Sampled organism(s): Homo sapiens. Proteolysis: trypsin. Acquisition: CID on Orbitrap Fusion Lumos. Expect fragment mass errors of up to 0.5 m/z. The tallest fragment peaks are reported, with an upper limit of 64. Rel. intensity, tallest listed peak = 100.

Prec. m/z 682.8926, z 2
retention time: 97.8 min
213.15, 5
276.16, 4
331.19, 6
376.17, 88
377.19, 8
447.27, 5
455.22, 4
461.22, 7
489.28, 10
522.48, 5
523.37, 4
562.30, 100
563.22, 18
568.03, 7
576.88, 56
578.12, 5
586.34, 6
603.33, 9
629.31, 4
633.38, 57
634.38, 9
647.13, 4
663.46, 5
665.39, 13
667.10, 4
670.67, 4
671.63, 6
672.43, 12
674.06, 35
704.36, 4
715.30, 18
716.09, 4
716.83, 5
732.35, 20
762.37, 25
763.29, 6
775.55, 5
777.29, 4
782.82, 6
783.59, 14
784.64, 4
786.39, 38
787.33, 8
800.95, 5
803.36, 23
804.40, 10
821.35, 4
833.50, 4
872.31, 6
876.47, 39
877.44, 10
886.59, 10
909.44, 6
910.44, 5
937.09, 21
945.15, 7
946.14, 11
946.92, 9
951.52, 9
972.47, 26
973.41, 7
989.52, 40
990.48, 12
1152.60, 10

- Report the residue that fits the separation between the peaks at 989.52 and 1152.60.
  The difference is 163.08, which corresponds to tyrosine (Y), residue mass 163.06.

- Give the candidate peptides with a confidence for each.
  1) LVYLNEAWK(tmt) 0.99

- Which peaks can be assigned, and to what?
  213.15 is b2, 376.17 is b3 or y1, 489.28 is b4, 562.30 is y2, 563.22 is y2 13C, 576.88 is y7²⁺, 586.34 is b5-NH3, 603.33 is b5, 633.38 is y3, 634.38 is y3 13C, 674.06 is p-H2O²⁺, 704.36 is a6, 715.30 is b6-NH3, 732.35 is b6, 762.37 is y4, 763.29 is y4 13C, 786.39 is b7-NH3, 787.33 is b7-NH3 13C, 803.36 is b7, 804.40 is b7 13C, 876.47 is y5, 877.44 is y5 13C, 972.47 is b8-NH3 or y6-NH3, 989.52 is y6, 990.48 is y6 13C, 1152.60 is y7

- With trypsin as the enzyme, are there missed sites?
  No missed cleavages.